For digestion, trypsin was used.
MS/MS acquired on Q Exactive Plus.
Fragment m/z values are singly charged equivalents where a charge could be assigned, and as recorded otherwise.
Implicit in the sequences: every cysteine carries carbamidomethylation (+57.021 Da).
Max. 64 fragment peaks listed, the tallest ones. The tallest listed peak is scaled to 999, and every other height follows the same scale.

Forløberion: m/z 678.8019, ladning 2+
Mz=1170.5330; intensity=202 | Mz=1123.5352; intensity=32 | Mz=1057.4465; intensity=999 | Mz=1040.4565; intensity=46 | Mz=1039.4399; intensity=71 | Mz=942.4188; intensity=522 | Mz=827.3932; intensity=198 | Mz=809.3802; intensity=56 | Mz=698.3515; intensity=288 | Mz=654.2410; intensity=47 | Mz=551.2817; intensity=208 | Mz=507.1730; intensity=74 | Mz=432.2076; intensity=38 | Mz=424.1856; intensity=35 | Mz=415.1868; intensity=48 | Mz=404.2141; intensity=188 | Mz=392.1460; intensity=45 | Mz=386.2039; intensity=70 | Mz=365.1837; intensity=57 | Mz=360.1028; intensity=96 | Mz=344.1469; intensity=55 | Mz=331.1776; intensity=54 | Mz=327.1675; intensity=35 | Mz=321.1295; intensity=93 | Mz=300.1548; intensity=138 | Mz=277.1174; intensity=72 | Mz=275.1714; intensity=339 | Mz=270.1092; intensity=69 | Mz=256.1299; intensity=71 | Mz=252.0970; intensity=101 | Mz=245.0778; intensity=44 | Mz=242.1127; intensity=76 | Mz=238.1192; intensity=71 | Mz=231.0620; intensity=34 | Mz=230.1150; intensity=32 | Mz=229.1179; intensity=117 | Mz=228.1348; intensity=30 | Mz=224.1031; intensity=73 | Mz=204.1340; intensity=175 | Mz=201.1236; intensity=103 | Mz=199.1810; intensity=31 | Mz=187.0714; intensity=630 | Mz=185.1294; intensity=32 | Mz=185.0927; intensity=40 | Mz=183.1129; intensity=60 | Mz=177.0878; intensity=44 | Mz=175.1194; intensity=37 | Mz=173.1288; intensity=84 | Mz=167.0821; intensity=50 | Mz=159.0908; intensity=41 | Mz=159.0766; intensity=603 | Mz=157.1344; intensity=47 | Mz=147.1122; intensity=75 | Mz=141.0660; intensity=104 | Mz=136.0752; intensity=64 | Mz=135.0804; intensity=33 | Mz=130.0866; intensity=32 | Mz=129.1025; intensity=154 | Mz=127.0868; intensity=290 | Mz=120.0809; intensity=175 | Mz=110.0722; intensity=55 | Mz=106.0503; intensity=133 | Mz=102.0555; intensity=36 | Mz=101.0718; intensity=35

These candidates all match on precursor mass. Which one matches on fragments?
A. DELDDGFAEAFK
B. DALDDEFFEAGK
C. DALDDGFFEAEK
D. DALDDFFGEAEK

B

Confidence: 0.99
Ion assignments: {"imm. E": 102.0555, "imm. F": 120.0809, "y1-H2O": 129.1025, "y1-NH3": 130.0866, "y1": 147.1122, "internal AL-CO": 157.1344, "a2": 159.0766, "internal AL": 185.1294, "b2": 187.0714, "internal LD-CO": 201.1236, "y2": 204.1340, "internal LD": 229.1179, "internal DD": 231.0620, "internal DE": 245.0778, "y3": 275.1714, "internal EF": 277.1174, "b3": 300.1548, "internal LDD": 344.1469, "internal DDE": 360.1028, "y4-H2O": 386.2039, "internal DEF": 392.1460, "y4": 404.2141, "b4": 415.1868, "internal EFF": 424.1856, "internal DDEF": 507.1730, "y5": 551.2817, "y6": 698.3515, "y7-H2O": 809.3802, "y7": 827.3932, "y8": 942.4188, "y9-H2O": 1039.4399, "y9": 1057.4465, "y10": 1170.5330}